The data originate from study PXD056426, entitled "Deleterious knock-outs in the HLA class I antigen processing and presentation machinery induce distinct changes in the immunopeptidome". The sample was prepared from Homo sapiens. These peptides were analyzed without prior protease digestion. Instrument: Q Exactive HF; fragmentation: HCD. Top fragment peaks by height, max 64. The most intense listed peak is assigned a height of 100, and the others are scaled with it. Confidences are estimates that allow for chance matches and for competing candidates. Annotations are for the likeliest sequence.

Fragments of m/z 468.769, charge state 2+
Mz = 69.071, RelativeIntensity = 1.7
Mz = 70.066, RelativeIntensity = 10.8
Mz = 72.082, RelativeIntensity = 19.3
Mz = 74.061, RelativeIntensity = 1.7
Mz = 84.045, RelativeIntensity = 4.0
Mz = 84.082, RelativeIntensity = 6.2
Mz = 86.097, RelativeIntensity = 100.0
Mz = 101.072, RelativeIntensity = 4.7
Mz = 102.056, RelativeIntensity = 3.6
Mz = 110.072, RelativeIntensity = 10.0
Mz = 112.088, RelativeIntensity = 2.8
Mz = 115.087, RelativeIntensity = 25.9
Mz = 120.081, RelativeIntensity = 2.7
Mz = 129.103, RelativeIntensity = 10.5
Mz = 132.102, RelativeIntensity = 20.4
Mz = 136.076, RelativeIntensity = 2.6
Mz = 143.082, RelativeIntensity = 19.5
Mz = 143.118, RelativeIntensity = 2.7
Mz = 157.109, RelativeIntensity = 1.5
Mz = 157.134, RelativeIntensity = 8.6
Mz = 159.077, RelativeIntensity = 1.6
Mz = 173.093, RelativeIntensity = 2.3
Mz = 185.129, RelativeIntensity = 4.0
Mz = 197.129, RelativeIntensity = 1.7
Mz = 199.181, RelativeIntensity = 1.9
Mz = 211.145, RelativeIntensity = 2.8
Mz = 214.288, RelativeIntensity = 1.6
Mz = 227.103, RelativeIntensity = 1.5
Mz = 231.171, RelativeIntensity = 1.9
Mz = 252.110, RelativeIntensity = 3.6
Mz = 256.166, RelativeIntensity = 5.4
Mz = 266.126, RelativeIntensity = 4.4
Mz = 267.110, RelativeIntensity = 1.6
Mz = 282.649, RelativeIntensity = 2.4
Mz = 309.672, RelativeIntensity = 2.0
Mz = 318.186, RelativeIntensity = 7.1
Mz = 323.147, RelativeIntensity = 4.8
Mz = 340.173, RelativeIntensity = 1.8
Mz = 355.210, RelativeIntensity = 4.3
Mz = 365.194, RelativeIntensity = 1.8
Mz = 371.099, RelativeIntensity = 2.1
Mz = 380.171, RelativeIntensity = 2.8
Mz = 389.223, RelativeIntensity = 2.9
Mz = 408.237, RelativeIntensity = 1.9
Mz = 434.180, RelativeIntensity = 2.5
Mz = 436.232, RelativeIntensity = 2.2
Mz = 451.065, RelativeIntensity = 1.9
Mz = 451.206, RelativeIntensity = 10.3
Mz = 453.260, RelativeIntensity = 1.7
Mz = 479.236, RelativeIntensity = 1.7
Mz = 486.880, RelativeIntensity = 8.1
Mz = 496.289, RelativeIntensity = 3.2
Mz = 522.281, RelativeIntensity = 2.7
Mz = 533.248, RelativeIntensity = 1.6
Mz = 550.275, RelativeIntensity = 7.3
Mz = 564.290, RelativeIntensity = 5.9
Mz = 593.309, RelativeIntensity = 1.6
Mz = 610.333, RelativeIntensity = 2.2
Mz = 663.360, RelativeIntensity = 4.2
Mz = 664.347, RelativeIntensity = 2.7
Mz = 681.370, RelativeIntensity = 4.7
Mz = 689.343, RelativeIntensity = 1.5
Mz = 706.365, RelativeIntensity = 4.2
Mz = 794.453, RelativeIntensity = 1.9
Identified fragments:
y(1)	132.10
y(2)	231.17
y(4)	496.29
y(5)	610.33
y(6)	681.37
y(7)	794.45
b(2)	143.08
b(3)	256.17
b(7)	706.37
y(5)-NH3	593.31
y(6)-NH3	664.35
b(7)-NH3	689.34
a(2)	115.09
internal-AI-CO	157.13
internal-AI	185.13
internal-NH	252.11
internal-HQ	266.13
internal-ANH	323.15
internal-HQV	365.19
internal-NHQ	380.17
internal-IANH	436.23
internal-ANHQ	451.21
internal-NHQV	479.24
immonium V	72.08
immonium Q-NH3	84.05
immonium L/I	86.10
immonium Q	101.07
immonium H	110.07
Interpretation: AAIANHQVL
Chance of being right: 0.99
Modifications: none
Molecular formula: C41H69N13O12
Intensity explained: 69%
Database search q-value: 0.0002
Species: Homo sapiens
Measured neutral mass: 935.523 Da
Residues whose order the peaks leave open: H6-Q7